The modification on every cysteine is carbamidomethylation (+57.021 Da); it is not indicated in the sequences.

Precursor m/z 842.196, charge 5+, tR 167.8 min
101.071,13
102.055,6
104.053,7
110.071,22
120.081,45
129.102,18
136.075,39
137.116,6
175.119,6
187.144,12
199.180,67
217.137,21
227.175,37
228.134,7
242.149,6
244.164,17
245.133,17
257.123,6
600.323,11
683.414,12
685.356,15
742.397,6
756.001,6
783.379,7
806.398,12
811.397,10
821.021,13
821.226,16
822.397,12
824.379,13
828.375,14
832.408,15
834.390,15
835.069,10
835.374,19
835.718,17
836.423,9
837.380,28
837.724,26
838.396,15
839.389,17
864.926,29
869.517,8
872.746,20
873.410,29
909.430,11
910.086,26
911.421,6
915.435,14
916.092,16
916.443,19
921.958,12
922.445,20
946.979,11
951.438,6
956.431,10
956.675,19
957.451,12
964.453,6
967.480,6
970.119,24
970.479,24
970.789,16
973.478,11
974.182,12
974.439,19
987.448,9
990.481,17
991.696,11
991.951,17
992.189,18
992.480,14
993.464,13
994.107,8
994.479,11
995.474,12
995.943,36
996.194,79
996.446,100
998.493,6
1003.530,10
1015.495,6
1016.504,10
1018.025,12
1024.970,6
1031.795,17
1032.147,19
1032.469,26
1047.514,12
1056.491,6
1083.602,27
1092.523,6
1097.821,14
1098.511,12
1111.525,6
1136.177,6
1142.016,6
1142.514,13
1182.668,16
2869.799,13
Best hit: ILSACEKNPTDAYQLNYDMHNPFDICAASYRPIYR
Probability: 0.90
Modifications: only the fixed ones
Formula: C185H276N50O57S3
Intensity explained: 25%
From protein: Coatomer subunit alpha (COPA, P53621)
Position in protein: 1144-1178
Taxon: Homo sapiens
Measured neutral mass: 4205.944 Da
Peak annotations: y1 +R (175.119), y11^2 (685.356), y14^2 +PFD (864.926), y15^2 +N (921.958), y16^2 +H (990.481), y21^3 (872.746), y22^3 +Q (915.435), y24^3 +AY (993.464), y25^3 +D (1031.795), y27^3 +PT (1097.821), b2 +IL (227.175), b8 (916.443), a2 (199.180), imm Q (101.071), imm E (102.055), imm M (104.053), imm H (110.071), imm F (120.081), imm Y (136.075)

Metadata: In terms of species, the sample is from Homo sapiens. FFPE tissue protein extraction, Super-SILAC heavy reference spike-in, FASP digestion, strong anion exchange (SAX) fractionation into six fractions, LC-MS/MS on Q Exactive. The sample: material: prostate tissue (FFPE radical prostatectomy); extract: whole cell protein extract, SAX fractionated; method: Super-SILAC spike-in reference, Q Exactive. Proteolytic enzyme: trypsin. The method of fragmentation was HCD.